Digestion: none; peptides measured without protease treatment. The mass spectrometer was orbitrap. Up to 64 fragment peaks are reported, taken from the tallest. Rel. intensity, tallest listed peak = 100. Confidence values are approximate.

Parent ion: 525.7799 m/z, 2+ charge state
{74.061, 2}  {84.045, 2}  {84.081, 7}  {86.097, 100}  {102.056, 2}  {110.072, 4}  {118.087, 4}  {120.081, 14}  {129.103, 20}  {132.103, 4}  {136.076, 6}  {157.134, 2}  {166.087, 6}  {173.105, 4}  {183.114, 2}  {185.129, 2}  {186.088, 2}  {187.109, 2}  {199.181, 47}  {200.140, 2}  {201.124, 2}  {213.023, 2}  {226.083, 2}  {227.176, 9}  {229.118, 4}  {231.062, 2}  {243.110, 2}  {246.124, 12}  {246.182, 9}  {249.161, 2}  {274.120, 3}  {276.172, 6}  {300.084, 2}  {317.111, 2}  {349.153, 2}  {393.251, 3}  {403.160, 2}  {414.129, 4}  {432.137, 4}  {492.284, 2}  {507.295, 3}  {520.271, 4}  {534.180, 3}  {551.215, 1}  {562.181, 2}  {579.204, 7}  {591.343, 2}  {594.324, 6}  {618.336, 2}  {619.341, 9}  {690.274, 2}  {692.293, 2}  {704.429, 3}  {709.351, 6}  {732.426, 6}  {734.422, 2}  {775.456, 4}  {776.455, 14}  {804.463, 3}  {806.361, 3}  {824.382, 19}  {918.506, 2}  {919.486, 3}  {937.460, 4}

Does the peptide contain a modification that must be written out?
No modification to report.

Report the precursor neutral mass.
1049.545 Da, where the mass equals 2 times (m/z − 1.00728).

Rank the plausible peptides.
LLDDSNFKV
Confidence: very strong, 99%

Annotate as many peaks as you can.
86.10: immonium L/I | 199.18: a2 | 824.38: y7 | 120.08: immonium F | 227.18: b2 | 246.18: y2 | 84.08: immonium K-NH3 | 594.32: y5 | 276.17: int FK | 709.35: y6 | 937.46: y8 | 229.12: int LD | 432.14: int DDSN | 118.09: y1 | 393.25: y3 | 507.30: y4 | 806.36: y7-H2O | 231.06: int DD | 349.15: int SNF | 317.11: int DSN | 201.12: int LD-CO

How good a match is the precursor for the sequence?
Against the calculated m/z of 525.7769, the error is +5.6 ppm.

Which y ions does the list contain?
y1, y2, y3, y4, y5, y6, y7 and y8.

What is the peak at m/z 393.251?
The ion observed at m/z 393.251 is y3. It represents the last 3 residues (FKV), charge 1+.

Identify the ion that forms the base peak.
The signal at m/z 86.097 corresponds to immonium L/I, namely the immonium ion of leucine or isoleucine.